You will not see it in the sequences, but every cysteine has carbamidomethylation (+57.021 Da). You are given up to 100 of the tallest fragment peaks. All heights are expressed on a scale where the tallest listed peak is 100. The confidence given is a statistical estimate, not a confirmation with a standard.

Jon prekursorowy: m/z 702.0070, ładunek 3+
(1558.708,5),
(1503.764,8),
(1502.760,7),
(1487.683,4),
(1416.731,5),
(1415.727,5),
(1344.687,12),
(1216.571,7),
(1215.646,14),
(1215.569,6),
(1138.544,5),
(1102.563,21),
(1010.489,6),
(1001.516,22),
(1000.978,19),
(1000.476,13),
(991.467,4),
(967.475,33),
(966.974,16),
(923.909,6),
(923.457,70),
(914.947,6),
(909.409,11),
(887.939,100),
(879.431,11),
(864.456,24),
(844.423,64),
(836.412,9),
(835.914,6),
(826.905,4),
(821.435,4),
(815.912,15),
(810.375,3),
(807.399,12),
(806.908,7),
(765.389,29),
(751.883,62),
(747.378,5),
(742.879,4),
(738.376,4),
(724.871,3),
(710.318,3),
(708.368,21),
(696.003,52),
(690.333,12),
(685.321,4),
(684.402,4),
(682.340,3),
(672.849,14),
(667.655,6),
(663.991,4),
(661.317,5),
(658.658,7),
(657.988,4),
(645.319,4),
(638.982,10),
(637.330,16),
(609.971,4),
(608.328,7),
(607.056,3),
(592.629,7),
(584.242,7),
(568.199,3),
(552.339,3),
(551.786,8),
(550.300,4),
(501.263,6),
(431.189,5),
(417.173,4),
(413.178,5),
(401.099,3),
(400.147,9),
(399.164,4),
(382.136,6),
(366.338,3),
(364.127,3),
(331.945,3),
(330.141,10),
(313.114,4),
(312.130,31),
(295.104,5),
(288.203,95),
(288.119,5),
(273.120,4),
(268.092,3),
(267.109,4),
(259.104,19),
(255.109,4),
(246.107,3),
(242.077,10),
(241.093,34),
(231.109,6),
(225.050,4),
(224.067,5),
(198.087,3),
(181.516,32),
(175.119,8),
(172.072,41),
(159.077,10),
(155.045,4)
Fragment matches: {"887.939": "y16++", "288.203": "y2", "923.457": "y17++", "844.423": "y15++", "751.883": "y13++", "696.003": "precursor-H2O+++", "172.072": "b2", "241.093": "b3-H2O", "967.475": "y18++ isotope", "312.130": "b4-H2O", "765.389": "y6", "864.456": "y7", "1001.516": "y8", "1102.563": "y9", "708.368": "y12++", "259.104": "b3", "966.974": "y18++", "637.330": "y5", "815.912": "y14++", "672.849": "y11++", "1215.646": "y10", "807.399": "y14-NH3++", "1344.687": "y11", "879.431": "y16-NH3++", "242.077": "b3-NH3", "330.141": "b4", "159.077": "SA internal", "400.147": "b5-NH3", "836.412": "y15-NH3++ isotope", "175.119": "y1", "1503.764": "y13 isotope", "551.786": "y9++", "806.908": "y14-H2O++", "584.242": "b7-H2O", "608.328": "y10++", "1502.760": "y13", "501.263": "y8++", "914.947": "y17-NH3++", "231.109": "a3", "835.914": "y15-NH3++", "1416.731": "y12 isotope", "288.119": "SAE internal", "1415.727": "y12", "747.378": "y6-H2O", "417.173": "b5", "550.300": "y4", "399.164": "b5-H2O", "742.879": "y13-H2O++", "155.045": "b2-NH3", "273.120": "SGQ internal", "255.109": "SGQ-H2O internal", "313.114": "b4-NH3", "663.991": "y19+++", "246.107": "SAS internal"}
Leading candidate: NGSASGQSAELTHVQSFDLR, 99%
Molecular formula: C87H138N28O33
Precursor error: +0.5 ppm
Intensity explained: 79%
Bonds covered: 18 of 19
Observed mass: 2102.999 Da
Residues the ladder does not order: F17-D18

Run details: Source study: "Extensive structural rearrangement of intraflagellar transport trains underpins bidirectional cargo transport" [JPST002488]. The sample comes from Chlamydomonas reinhardtii. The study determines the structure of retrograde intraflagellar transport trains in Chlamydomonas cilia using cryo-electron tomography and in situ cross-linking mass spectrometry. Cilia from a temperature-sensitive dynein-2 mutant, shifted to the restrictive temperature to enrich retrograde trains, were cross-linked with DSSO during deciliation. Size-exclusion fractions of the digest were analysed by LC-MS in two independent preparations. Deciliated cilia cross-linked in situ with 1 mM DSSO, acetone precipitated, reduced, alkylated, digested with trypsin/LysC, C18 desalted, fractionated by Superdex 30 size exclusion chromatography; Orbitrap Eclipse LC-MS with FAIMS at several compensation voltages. Digestion enzyme: trypsin. The spectra were recorded on Orbitrap Eclipse.